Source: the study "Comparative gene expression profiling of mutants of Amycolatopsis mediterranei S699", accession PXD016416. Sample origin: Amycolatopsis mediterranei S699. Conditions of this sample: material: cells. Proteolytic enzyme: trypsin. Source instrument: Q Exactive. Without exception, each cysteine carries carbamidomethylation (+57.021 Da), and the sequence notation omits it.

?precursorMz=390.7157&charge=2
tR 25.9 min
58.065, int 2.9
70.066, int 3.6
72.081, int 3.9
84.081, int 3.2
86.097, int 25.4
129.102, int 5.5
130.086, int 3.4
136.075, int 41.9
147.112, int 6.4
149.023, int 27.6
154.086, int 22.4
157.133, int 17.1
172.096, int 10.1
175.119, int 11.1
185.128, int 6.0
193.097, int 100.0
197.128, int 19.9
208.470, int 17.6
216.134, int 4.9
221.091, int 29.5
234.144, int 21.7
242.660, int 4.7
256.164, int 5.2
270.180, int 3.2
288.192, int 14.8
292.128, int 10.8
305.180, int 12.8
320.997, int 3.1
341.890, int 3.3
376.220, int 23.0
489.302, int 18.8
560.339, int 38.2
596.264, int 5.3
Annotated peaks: [(84.081, "K-NH3 immonium"), (86.097, "L/I immonium"), (129.102, "y1-H2O"), (130.086, "y1-NH3"), (136.075, "Y immonium"), (147.112, "y1"), (157.133, "internal AI-CO"), (185.128, "internal AI"), (193.097, "a2"), (216.134, "y2-H2O"), (221.091, "b2"), (234.144, "y2"), (256.164, "internal AIA"), (292.128, "b3"), (305.180, "y3"), (376.220, "y4"), (489.302, "y5"), (560.339, "y6")]
Sequence: GYAIAASK 99%
Monoisotopic mass: 779.4178 Da | Share of listed intensity explained: 71% | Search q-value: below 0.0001 | Protein match: Large ribosomal subunit protein bL9 (rplI, A0A9R0P9W5) | Residues: 35-42 | Taxon: Amycolatopsis mediterranei | Measured neutral mass: 779.417 Da